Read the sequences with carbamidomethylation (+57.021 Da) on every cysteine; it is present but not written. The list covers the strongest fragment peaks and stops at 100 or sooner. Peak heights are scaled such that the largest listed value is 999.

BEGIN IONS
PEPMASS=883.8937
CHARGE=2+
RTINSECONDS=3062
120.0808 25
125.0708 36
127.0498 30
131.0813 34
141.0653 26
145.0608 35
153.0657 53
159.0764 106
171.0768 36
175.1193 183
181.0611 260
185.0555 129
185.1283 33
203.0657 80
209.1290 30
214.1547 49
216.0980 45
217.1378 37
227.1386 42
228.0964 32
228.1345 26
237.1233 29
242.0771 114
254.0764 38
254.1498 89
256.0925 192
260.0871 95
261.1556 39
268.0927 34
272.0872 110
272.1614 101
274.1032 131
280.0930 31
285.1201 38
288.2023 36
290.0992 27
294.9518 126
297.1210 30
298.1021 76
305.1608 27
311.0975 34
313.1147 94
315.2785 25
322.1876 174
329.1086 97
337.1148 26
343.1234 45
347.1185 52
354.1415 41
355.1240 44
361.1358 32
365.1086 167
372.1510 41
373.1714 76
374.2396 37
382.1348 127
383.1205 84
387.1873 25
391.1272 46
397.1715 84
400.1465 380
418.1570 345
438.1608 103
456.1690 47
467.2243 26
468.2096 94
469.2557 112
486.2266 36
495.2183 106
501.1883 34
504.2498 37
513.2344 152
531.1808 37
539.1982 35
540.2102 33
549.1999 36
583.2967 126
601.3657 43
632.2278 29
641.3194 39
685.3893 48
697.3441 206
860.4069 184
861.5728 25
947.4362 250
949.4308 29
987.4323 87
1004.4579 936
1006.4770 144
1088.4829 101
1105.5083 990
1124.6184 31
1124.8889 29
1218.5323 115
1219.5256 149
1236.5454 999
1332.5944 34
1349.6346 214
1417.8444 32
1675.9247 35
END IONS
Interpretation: GSDSAIMTGSYNNFFR (0.99)
PTMs: none
Formula: C76H111N21O26S
Precursor error: -0.1 ppm
Intensity explained: 70%
Bonds covered: 14 of 15
Species: Homo sapiens
Order taken from the database: G1-S2
Ions assigned:
ion	m/z
immonium F	120.0808
b(2)-H2O	127.0498
internal SA-CO	131.0813
internal SA-H2O	141.0653
b(2)	145.0608
internal SA	159.0764
y(1)	175.1193
internal SD-H2O	185.0555
internal AI	185.1283
internal SD	203.0657
b(3)-H2O	242.0771
internal SAI-H2O	254.1498
internal DSA-H2O	256.0925
b(3)	260.0871
internal SDS-H2O	272.0872
internal SAI	272.1614
internal DSA	274.1032
internal SDS	290.0992
y(2)-NH3	305.1608
y(2)	322.1876
b(4)-H2O	329.1086
b(4)	347.1185
internal SDSA	361.1358
internal DSAI	387.1873
b(5)-H2O	400.1465
b(5)	418.1570
y(3)	469.2557
b(6)-H2O	513.2344
y(4)	583.2967
y(5)	697.3441
y(6)	860.4069
y(7)	947.4362
y(8)-NH3	987.4323
y(8)	1004.4579
y(9)-NH3	1088.4829
y(9)	1105.5083
y(10)-H2O	1218.5323
y(10)-NH3	1219.5256
y(10)	1236.5454
y(11)-NH3	1332.5944
y(11)	1349.6346

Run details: The sample derives from Homo sapiens. Fragmentation technique: HCD.